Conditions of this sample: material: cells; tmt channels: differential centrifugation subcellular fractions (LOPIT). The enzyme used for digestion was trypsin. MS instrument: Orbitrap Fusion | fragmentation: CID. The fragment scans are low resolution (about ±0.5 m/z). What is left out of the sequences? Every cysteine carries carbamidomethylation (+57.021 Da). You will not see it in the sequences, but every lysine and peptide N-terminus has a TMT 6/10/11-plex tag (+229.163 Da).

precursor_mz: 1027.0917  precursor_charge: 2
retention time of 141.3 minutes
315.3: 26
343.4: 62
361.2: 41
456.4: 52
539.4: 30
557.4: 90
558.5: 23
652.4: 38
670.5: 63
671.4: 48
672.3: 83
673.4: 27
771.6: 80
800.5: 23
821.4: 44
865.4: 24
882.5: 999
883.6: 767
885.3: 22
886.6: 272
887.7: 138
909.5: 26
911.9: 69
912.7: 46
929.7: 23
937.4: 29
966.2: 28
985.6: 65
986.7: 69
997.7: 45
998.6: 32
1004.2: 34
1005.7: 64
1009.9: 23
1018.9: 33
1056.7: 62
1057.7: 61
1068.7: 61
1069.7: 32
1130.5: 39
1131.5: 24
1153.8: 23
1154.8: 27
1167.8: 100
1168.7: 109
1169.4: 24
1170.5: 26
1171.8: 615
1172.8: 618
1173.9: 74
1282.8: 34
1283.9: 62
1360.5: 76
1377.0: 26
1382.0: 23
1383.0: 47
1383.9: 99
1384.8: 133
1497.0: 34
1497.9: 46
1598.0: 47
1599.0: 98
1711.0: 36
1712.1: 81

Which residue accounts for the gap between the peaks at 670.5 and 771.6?
With a residue mass of 101.0, threonine (T) matches the gap of 101.1.

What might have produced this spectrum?
IITITDVADPLPTAVER [firm, 99%]

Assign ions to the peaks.
315.3: a1, 343.4: b1, 539.4: b3-H2O, 557.4: b3, 652.4: b4-H2O, 670.5: b4, 672.3: y6, 673.4: y6 13C, 771.6: b5, 882.5: y8, 886.6: b6, 887.7: b6 13C, 985.6: b7, 997.7: y9, 998.6: y9 13C, 1056.7: b8, 1068.7: y10, 1069.7: y10 13C, 1153.8: b9-H2O, 1167.8: y11, 1171.8: b9, 1282.8: y12, 1382.0: b11, 1383.9: y13, 1497.0: y14, 1598.0: y15, 1711.0: y16

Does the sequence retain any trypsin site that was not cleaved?
No missed cleavages.